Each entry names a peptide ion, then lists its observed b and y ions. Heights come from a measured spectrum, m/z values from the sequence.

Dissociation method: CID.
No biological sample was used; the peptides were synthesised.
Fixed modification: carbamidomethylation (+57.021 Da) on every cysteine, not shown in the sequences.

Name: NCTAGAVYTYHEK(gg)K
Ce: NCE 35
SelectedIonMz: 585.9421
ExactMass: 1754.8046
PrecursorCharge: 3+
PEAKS
741.3728: 999 = y12^2
655.3522: 559 = y4
690.8489: 360 = y11^2
275.0808: 200 = b2
541.7669: 100 = y7^2
389.2507: 50 = y2
626.8196: 50 = y9^2
460.2352: 30 = y6^2
684.2879: 30 = b12^2
821.3881: 30 = y13^2
376.1285: 20 = b3
447.1656: 20 = b4
518.2933: 20 = y3
591.3011: 20 = y8^2
328.1797: 10 = y4^2
619.7666: 10 = b11^2
805.3568: 10 = b13^2
818.4155: 10 = y5
919.4632: 10 = y6
1082.5265: 10 = y7

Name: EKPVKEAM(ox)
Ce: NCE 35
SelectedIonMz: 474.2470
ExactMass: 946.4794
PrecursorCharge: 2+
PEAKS
690.3491: 999 = y6
409.7257: 100 = y7^2
345.6782: 50 = y6^2
494.2279: 40 = y4
166.0532: 30 = y1
454.2660: 30 = b4
258.1448: 20 = b2
391.7240: 20 = b7^2
782.4407: 20 = b7
237.0903: 10 = y2
593.2963: 10 = y5

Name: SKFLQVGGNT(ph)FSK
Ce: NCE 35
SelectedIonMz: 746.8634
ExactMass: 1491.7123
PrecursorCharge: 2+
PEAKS
703.4138: 999 = b6
790.3131: 939 = y7
889.3815: 529 = y8
1277.5925: 370 = y11
476.2867: 310 = b4
604.3453: 270 = b5
733.2916: 240 = y6
381.2133: 220 = y3
1130.5242: 210 = y10
676.2702: 180 = y5
363.2027: 150 = b3
673.8107: 120 = b12^2
931.4996: 120 = b9
216.1343: 100 = b2
630.2946: 100 = b11^2
817.4567: 100 = b8
1259.5820: 100 = b11
1346.6140: 90 = b12
395.6602: 80 = y7^2
760.4352: 80 = b7
562.2272: 70 = y4
639.2999: 70 = y11^2
1112.5135: 70 = b10
234.1448: 60 = y2
445.1944: 60 = y8^2
556.7604: 60 = b10^2
565.7657: 60 = y10^2
466.2534: 50 = b9^2
367.1495: 40 = y6^2
1017.4401: 40 = y9
352.2105: 30 = b6^2
409.2320: 30 = b8^2
509.2237: 30 = y9^2
380.7213: 20 = b7^2

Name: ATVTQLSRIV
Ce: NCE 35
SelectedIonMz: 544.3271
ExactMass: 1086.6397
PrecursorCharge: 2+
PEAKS
429.2456: 999 = b8^2
857.4839: 959 = b8
485.7876: 589 = b9^2
474.3035: 240 = y4
970.5680: 190 = b9
231.1703: 170 = y2
587.3875: 160 = y5
816.4938: 140 = y7
387.2714: 120 = y3
614.3508: 100 = b6
501.2667: 90 = b5
715.4461: 90 = y6
701.3828: 70 = b7
458.2847: 60 = y8^2
373.2082: 50 = b4
408.7505: 50 = y7^2
508.8086: 50 = y9^2
915.5622: 30 = y8
272.1605: 10 = b3